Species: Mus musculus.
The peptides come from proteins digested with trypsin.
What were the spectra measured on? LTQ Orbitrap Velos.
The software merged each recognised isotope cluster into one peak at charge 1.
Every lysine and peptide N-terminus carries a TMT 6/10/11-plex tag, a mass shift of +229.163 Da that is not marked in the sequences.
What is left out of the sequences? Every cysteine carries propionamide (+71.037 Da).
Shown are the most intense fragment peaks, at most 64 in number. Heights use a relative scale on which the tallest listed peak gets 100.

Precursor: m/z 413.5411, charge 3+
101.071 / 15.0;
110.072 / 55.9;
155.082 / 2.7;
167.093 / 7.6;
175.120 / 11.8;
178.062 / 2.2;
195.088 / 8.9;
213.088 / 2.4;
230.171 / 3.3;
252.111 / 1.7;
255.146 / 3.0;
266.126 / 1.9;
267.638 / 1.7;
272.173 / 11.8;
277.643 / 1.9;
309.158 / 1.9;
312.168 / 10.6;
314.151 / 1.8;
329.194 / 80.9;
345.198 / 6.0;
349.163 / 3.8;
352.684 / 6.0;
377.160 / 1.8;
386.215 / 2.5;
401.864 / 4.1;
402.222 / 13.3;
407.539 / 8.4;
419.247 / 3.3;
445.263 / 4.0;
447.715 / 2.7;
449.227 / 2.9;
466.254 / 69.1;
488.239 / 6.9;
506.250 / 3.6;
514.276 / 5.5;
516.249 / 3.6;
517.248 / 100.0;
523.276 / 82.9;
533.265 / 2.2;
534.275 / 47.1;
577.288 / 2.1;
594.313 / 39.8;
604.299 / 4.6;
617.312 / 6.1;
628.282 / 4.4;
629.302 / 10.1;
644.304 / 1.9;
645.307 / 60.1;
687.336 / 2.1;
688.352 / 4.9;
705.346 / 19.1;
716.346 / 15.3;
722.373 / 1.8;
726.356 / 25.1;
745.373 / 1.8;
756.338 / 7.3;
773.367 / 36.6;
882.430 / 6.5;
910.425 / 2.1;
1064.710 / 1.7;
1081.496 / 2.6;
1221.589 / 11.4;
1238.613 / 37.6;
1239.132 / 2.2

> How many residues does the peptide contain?
The peptide has 10 residues.

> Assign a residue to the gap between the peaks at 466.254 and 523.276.
Subtraction gives 57.022, which matches the residue mass of glycine (G) (57.021).

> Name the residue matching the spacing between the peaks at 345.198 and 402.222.
Gap: 57.024 | Match: glycine (G) | Residue mass: 57.021

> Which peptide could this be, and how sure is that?
DGDQAGHGPR, probability 99%

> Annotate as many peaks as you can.
101.071 Q immonium; 110.072 H immonium; 155.082 int(GP); 167.093 int(GH-CO); 175.120 y1; 195.088 int(GH); 230.171 intact tag; 252.111 int(GHG); 255.146 y2-NH3; 266.126 int(AGH); 272.173 y2; 312.168 y3-NH3; 329.194 y3; 345.198 b1; 349.163 int(GHGP); 402.222 b2; 407.539 parent-H2O+++; 447.715 y9++; 449.227 y4-NH3; 466.254 y4; 506.250 y5-NH3; 517.248 b3; 523.276 y5; 577.288 y6-NH3; 594.313 y6; 617.312 a4; 628.282 b4-NH3; 645.307 b4; 688.352 a5; 705.346 y7-NH3; 716.346 b5; 722.373 y7; 745.373 a6; 756.338 b6-NH3; 773.367 b6; 882.430 a7; 910.425 b7; 1238.613 parent

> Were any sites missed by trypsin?
No missed sites.

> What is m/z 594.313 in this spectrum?
That's y6 at m/z 594.313, in other words the last 6 residues (AGHGPR), charge 1+.

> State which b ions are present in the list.
b1, b2, b3, b4, b5, b6 and b7.

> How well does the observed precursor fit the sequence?
The deviation from the calculated m/z of 413.5407 is +1.0 ppm.